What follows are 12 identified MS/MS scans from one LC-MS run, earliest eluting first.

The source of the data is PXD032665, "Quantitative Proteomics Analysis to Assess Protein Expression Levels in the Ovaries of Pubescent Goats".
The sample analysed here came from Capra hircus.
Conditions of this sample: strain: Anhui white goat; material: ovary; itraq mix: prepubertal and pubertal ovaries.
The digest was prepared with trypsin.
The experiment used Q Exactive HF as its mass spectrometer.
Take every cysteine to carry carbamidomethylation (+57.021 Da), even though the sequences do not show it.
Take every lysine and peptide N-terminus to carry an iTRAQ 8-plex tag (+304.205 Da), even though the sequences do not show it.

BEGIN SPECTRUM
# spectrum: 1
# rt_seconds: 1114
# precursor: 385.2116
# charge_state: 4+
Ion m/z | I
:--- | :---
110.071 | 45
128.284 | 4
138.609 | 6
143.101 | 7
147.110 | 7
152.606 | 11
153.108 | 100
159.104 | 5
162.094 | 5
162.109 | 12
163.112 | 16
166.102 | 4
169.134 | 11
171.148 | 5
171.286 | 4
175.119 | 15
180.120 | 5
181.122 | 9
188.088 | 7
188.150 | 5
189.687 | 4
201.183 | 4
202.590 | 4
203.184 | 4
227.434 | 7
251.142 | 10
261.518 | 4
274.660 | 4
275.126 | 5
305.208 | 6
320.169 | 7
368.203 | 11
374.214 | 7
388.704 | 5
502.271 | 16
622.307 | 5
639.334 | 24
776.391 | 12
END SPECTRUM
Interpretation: FGGPVHHQAQR
Posterior probability: 99%
Not ruled out: none found
Formula: C61[13C]7H104N23[15N]O17
Monoisotopic mass: 1536.8216 Da
Cleavages seen: 5 of 10
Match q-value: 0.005
Order not fixed by the main ion series: F1-V5, A9-Q10
Peak annotations:
110.071: imm(H)
639.334: y5
502.271: y4
175.119: y1
776.391: y6
374.214: y3
320.169: y5^2+
622.307: y5-NH3
388.704: y6^2+

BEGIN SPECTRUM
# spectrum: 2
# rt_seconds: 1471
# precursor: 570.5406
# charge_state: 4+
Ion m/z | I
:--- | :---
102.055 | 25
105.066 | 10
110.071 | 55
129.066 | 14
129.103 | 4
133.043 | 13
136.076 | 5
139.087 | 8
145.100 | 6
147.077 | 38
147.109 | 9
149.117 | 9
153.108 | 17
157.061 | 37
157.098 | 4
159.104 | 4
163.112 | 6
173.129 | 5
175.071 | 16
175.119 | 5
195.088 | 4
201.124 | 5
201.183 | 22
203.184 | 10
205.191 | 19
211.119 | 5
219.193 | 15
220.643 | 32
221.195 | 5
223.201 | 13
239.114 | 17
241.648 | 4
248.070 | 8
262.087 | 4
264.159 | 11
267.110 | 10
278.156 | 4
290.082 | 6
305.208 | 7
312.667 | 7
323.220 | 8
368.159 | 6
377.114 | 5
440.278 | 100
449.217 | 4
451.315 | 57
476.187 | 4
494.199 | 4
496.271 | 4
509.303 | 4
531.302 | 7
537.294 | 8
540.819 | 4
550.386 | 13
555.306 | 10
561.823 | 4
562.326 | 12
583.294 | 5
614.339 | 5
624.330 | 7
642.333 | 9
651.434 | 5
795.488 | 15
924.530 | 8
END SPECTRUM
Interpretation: SSYSCEVTHEGSTVK
Posterior probability: 95%
Not ruled out: none found
Formula: C82[13C]14H155N25[15N]2O34S
Monoisotopic mass: 2278.1361 Da
Cleavages seen: 7 of 14
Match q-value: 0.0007
Order not fixed by the main ion series: S1-Y3, S4-T8, G11-S12
Peak annotations:
451.315: y1
110.071: imm(H)
102.055: imm(E)
795.488: y5
550.386: y2
133.043: imm(C(cam))
642.333: b3
924.530: y6
531.302: y7^2+
624.330: b3-H2O
368.159: internal THE
377.114: internal SCE
136.076: imm(Y)
651.434: y3
614.339: a3

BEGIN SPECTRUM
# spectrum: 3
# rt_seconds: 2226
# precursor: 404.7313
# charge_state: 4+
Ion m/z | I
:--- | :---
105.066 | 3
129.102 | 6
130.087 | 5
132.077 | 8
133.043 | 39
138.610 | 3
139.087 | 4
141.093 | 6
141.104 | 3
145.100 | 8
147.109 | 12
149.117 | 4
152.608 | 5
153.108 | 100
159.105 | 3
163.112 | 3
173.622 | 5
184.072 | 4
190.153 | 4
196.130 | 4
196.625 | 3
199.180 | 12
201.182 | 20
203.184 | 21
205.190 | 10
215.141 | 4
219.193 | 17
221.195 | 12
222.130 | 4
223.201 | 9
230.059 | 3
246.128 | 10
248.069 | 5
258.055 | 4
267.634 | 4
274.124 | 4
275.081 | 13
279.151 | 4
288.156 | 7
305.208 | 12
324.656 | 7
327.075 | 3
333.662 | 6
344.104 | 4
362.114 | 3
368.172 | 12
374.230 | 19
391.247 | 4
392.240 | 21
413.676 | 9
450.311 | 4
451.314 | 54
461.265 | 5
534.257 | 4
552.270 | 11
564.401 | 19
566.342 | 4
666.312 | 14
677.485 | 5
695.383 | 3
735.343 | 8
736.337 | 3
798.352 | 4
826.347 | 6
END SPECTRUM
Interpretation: SCNCLLLK
Posterior probability: 99%
Not ruled out: none found
Formula: C55[13C]14H122N18[15N]2O19S2
Monoisotopic mass: 1614.9047 Da
Cleavages seen: 7 of 7
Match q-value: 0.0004
Order not fixed by the main ion series: none
Peak annotations:
451.314: y1
133.043: imm(C(cam))
392.240: b1
564.401: y2
666.312: b3
305.208: intact tag
552.270: b2
826.347: b4
677.485: y3
534.257: b2-H2O
798.352: a4

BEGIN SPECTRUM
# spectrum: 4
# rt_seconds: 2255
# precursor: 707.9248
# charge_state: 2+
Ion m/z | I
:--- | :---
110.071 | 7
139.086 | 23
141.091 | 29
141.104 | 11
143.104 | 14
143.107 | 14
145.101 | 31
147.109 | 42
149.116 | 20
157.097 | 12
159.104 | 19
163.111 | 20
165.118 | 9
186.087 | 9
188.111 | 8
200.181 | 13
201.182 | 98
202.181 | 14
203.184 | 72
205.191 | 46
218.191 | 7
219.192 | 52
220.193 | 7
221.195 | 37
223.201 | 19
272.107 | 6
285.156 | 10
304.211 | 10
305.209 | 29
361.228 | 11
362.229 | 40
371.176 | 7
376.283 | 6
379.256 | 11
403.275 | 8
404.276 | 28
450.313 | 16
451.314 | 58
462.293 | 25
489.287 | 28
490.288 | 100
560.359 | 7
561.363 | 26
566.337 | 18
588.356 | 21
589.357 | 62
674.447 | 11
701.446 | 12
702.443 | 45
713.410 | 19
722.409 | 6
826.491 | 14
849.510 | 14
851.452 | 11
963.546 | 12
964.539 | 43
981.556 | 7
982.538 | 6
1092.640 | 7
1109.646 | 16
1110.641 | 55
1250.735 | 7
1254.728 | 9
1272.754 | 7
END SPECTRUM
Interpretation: GQVLFDK
Posterior probability: 99%
Not ruled out: none found
Formula: C51[13C]14H107N15[15N]2O17
Monoisotopic mass: 1413.8441 Da
Cleavages seen: 6 of 6
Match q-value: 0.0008
Order not fixed by the main ion series: none
Peak annotations:
490.288: b2
589.357: b3
451.314: y1
702.443: b4
964.539: b6
362.229: b1
305.209: intact tag
561.363: a3
462.293: a2
713.410: y3
566.337: y2
826.491: y4
849.510: b5
674.447: a4

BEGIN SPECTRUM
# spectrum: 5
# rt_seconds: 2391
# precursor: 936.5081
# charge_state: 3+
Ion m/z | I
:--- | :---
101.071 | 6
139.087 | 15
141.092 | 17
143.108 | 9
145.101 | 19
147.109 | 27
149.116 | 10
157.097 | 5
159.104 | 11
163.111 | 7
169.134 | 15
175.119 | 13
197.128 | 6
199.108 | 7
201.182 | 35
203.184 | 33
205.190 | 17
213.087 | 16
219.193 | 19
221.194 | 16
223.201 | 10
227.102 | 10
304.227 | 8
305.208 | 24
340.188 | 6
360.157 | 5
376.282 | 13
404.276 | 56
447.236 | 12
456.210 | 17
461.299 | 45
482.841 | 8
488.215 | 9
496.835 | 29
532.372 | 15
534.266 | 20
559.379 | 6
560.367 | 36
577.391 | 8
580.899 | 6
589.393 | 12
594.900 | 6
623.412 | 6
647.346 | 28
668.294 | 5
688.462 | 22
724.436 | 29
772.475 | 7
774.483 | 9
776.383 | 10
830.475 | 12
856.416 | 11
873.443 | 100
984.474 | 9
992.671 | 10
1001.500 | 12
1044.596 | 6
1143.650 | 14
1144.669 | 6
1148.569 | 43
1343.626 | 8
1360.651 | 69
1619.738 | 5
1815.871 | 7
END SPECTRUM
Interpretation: VGVKPVGSDPDFQPELSGAGSR
Posterior probability: 99%
Not ruled out: none found
Formula: C109[13C]14H199N33[15N]2O39
Monoisotopic mass: 2806.5075 Da
Cleavages seen: 15 of 21
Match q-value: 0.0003
Order not fixed by the main ion series: P5-V6, S8-D9, P10-D11, G18-S21
Peak annotations:
873.443: y9
1360.651: y13
404.276: b1
461.299: b2
1148.569: y11
560.367: b3
496.835: b4^2+
724.436: b9^2+
647.346: y7
534.266: y6
456.210: internal PVGSD
213.087: internal DP
532.372: a3
169.134: internal PV-CO
175.119: y1
376.282: a1
589.393: internal GVK
830.475: b11^2+
447.236: y5
1001.500: y10
856.416: y9-NH3
227.102: internal PE
776.383: y8
992.671: b4
984.474: y10-NH3
488.215: internal PDFQ
1343.626: y13-NH3
1815.871: y18
199.108: internal PE-CO
623.412: b7^2+
594.900: b6^2+
197.128: internal PV
340.188: internal PEL
101.071: imm(Q)
360.157: internal PDF
157.097: internal GV
1619.738: y16

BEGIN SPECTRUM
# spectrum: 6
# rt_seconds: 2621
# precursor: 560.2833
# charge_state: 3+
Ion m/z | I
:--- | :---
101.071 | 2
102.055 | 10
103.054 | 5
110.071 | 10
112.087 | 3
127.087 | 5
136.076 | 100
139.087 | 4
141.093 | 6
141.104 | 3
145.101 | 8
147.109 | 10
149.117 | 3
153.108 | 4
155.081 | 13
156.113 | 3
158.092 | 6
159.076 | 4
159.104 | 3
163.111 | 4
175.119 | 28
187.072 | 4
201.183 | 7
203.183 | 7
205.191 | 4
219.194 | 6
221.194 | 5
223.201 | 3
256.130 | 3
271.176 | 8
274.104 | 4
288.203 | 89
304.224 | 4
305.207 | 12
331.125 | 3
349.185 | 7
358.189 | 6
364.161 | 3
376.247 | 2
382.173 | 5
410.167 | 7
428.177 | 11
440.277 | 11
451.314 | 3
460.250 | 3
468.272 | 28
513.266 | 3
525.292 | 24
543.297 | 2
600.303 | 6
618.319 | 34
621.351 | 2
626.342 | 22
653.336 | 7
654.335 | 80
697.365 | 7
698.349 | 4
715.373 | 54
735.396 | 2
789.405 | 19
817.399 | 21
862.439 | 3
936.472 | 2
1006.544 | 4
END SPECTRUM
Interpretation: YGEYFPGTGDLR
Posterior probability: 99%
Not ruled out: none found
Formula: C70[13C]7H111N18[15N]O23
Monoisotopic mass: 1677.8305 Da
Cleavages seen: 9 of 11
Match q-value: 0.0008
Order not fixed by the main ion series: G7-T8, G9-D10
Peak annotations:
136.076: imm(Y)
288.203: y2
654.335: b3
715.373: y7
618.319: y6
468.272: b1
175.119: y1
525.292: b2
626.342: a3
817.399: b4
789.405: a4
155.081: internal PG
440.277: a1
428.177: internal PGTGD
102.055: imm(E)
271.176: y2-NH3
349.185: y7-H2O^2+
697.365: y7-H2O
158.092: y1-NH3
600.303: y6-H2O
358.189: y7^2+
127.087: internal PG-CO
698.349: y7-NH3
159.076: internal GT
187.072: internal GE
274.104: internal TGD
256.130: internal PGT
112.087: imm(R-NH3)
331.125: internal GTGD
862.439: y8
460.250: y4

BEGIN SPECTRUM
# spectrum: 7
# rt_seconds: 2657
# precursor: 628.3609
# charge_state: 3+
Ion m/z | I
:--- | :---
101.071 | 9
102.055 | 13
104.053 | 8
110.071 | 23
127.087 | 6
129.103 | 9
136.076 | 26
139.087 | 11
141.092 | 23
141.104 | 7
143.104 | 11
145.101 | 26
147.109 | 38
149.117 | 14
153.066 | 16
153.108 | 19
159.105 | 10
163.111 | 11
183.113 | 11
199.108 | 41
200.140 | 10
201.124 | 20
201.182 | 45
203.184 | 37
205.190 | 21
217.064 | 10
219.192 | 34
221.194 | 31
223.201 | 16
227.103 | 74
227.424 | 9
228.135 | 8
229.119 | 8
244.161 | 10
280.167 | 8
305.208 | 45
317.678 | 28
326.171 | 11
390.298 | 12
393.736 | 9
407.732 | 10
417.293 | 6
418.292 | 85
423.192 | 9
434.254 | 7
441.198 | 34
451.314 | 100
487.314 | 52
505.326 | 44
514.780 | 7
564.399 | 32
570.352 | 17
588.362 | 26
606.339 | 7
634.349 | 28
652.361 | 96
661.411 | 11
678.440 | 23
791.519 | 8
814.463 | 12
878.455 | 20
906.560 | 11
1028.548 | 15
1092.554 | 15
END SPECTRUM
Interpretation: ISM[Oxidation]PEVDLNLK
Posterior probability: 98%
Not ruled out: none found
Formula: C69[13C]14H143N19[15N]2O25S
Monoisotopic mass: 1882.0695 Da
Cleavages seen: 9 of 10
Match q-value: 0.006
Protein match: AHNAK nucleoprotein (AHNAK, A0A452EQJ4)
Order not fixed by the main ion series: P4-E5
Peak annotations:
451.314: y1
652.361: b3
418.292: b1
487.314: b2-H2O
505.326: b2
441.198: internal PEVD
564.399: y2
634.349: b3-H2O
588.362: b3-CH4SO
678.440: y3
878.455: b5
1092.554: b7
1028.548: b7-CH4SO
102.055: imm(E)
390.298: a1
326.171: internal PEV
661.411: y3-NH3
906.560: y5
104.053: imm(M)
791.519: y4

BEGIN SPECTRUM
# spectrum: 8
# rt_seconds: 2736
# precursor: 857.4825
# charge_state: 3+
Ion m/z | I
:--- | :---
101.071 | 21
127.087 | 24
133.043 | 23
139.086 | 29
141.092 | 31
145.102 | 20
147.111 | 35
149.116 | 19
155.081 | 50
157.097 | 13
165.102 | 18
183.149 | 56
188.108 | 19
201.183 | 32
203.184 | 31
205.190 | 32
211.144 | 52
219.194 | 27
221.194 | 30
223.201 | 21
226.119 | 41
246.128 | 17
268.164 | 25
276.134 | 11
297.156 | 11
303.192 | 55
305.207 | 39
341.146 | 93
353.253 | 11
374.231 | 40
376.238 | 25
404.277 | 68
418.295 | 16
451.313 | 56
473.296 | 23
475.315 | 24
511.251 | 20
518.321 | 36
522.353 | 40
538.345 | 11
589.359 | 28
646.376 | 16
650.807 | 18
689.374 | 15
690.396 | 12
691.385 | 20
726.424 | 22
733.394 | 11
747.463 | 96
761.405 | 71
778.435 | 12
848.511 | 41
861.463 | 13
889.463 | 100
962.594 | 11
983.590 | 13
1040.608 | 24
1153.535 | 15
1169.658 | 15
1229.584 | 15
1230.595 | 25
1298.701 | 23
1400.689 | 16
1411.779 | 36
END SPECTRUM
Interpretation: VNAGDQPGADLGPLITPQAK
Posterior probability: 99%
Not ruled out: none found
Formula: C99[13C]14H188N30[15N]2O35
Monoisotopic mass: 2569.4325 Da
Cleavages seen: 11 of 19
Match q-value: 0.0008
Order not fixed by the main ion series: P7-D10, L11-I15, P17-Q18
Peak annotations:
889.463: b6
747.463: y4
341.146: internal DQP
761.405: b5
404.277: b1
451.313: y1
848.511: y5
226.119: internal PGA
374.231: y4^2+
522.353: y2
518.321: b2
589.359: b3
268.164: internal LGP
101.071: imm(Q)
511.251: internal PGADLG
646.376: b4
1229.584: b10
861.463: a6
297.156: internal PQA

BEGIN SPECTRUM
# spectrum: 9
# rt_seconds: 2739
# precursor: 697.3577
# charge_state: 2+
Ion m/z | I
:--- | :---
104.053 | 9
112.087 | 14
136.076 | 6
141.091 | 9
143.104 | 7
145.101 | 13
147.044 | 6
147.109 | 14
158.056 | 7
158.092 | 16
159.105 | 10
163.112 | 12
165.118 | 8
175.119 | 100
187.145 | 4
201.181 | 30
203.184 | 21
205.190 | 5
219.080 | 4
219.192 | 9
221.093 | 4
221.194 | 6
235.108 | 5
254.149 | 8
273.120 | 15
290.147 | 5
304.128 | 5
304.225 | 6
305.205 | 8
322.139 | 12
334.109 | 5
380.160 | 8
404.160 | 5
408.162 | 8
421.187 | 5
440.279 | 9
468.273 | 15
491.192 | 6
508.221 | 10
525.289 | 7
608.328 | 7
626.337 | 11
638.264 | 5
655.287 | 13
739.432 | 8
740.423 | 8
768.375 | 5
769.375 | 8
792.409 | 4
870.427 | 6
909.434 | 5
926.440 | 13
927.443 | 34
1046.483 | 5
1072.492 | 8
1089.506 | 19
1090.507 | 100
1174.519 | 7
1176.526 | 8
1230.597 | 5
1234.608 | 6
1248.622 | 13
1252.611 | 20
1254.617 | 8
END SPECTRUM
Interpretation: YGTLFSMDR
Posterior probability: 99%
Not ruled out: none found
Formula: C55[13C]7H96N15[15N]O18S
Monoisotopic mass: 1392.7014 Da
Cleavages seen: 8 of 8
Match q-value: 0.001
Protein match: Transforming growth factor-beta-induced protein ig-h3 (TGFBI, A0A452DR78)
Order not fixed by the main ion series: none
Peak annotations:
175.119: y1
158.092: y1-NH3
468.273: b1
273.120: y2-NH3
112.087: imm(R-NH3)
655.287: y5
926.440: y8
626.337: b3
508.221: y4
104.053: imm(M)
440.279: a1
739.432: b4
525.289: b2
608.328: b3-H2O
491.192: y4-NH3
136.076: imm(Y)
768.375: y6
290.147: y2
638.264: y5-NH3
334.109: internal SMD
421.187: y3
404.160: y3-NH3

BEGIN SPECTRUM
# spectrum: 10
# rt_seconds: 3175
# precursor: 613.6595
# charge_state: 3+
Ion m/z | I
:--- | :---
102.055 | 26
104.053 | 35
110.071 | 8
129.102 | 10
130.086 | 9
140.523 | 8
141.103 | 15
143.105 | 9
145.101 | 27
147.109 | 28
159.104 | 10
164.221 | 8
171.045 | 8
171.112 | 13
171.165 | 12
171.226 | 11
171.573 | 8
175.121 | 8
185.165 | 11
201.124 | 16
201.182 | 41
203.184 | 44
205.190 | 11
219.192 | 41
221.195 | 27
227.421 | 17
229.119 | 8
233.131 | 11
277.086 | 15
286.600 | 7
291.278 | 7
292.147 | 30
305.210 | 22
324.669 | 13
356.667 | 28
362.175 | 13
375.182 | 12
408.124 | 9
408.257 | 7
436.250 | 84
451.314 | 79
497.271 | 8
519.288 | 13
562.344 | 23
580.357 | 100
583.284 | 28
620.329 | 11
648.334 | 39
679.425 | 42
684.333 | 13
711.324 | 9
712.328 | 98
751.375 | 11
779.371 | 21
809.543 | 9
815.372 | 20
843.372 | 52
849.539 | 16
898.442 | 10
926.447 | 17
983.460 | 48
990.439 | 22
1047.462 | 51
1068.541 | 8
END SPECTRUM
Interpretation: MM[Oxidation]EMFGLVEK
Posterior probability: 98%
Not ruled out: none found
Formula: C67[13C]14H135N17[15N]2O22S3
Monoisotopic mass: 1837.9602 Da
Cleavages seen: 9 of 9
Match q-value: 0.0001
Order not fixed by the main ion series: none
Peak annotations:
580.357: y2
712.328: b3
436.250: b1
451.314: y1
843.372: b4
1047.462: b6
983.460: b6-CH4SO
679.425: y3
648.334: b3-CH4SO
104.053: imm(M)
583.284: b2
102.055: imm(E)
562.344: y2-H2O
990.439: b5
305.210: intact tag
779.371: b4-CH4SO
815.372: a4
201.124: internal VE-CO
849.539: y5
277.086: internal M[Oxidation]E
519.288: b2-CH4SO
684.333: a3
171.112: internal GL
620.329: y8-NH3^2+
408.124: internal M[Oxidation]EM
229.119: internal VE
408.257: a1

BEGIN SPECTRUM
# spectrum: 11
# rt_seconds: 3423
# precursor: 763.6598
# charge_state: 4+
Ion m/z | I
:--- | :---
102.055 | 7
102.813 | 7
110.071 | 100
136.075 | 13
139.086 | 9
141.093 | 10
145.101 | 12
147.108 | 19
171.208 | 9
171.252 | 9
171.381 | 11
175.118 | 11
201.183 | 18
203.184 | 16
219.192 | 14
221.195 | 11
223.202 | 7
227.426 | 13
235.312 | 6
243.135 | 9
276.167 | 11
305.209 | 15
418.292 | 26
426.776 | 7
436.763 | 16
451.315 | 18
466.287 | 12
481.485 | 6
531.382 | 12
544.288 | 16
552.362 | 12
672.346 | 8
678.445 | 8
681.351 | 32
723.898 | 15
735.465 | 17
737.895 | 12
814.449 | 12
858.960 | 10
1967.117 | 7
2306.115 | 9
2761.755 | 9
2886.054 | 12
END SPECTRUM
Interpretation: LLFGHSTEGDILELVDGHFDTK
Posterior probability: 99%
Not ruled out: none found
Formula: C124[13C]14H215N33[15N]2O42
Monoisotopic mass: 3050.6174 Da
Cleavages seen: 11 of 21
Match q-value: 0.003
Order not fixed by the main ion series: S6-D10, L12-E13, L14-H18, F19-D20
Peak annotations:
110.071: imm(H)
681.351: b10^2+
418.292: b1
451.315: y1
735.465: b4
436.763: b5^2+
305.209: intact tag
814.449: y4
531.382: b2
737.895: b11^2+
552.362: y2
858.960: b13^2+
243.135: internal LE
678.445: b3
672.346: b10-H2O^2+
102.055: imm(E)

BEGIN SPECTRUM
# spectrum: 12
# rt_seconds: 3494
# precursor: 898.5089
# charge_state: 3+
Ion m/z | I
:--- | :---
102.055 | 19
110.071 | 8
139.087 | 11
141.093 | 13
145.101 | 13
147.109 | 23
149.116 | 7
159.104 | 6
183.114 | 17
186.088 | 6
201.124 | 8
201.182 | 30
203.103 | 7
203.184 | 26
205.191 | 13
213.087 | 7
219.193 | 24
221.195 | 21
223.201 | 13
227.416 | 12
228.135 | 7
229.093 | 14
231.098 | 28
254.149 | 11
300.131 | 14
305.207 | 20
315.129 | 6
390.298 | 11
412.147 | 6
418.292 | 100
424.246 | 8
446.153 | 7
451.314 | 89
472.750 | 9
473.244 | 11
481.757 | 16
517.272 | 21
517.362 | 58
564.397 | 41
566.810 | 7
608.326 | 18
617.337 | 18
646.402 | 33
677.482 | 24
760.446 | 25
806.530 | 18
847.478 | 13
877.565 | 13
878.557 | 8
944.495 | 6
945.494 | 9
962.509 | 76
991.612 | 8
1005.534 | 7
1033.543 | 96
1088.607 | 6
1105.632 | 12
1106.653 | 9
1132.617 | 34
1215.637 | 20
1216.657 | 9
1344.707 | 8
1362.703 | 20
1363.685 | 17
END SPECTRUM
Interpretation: IVENSDAVTEILNNAELLK
Posterior probability: 99%
Not ruled out: none found
Formula: C104[13C]14H201N29[15N]2O39
Monoisotopic mass: 2692.5108 Da
Cleavages seen: 16 of 18
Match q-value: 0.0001
Order not fixed by the main ion series: T9-E10
Peak annotations:
418.292: b1
1033.543: b7
451.314: y1
962.509: b6
517.362: b2
564.397: y2
1132.617: b8
646.402: b3
231.098: internal TE
760.446: b4
677.482: y3
1362.703: b10
1215.637: b9-H2O
102.055: imm(E)
806.530: y4
183.114: internal VT-H2O
229.093: internal NN
300.131: internal NNA
877.565: y5
847.478: b5
1105.632: y7
390.298: a1
1216.657: b9-NH3
945.494: b6-NH3
991.612: y6
1344.707: b10-H2O
201.124: internal VT
203.103: internal TE-CO
213.087: internal TE-H2O
228.135: internal LN
944.495: b6-H2O
186.088: internal NA
315.129: internal NAE
1088.607: y7-NH3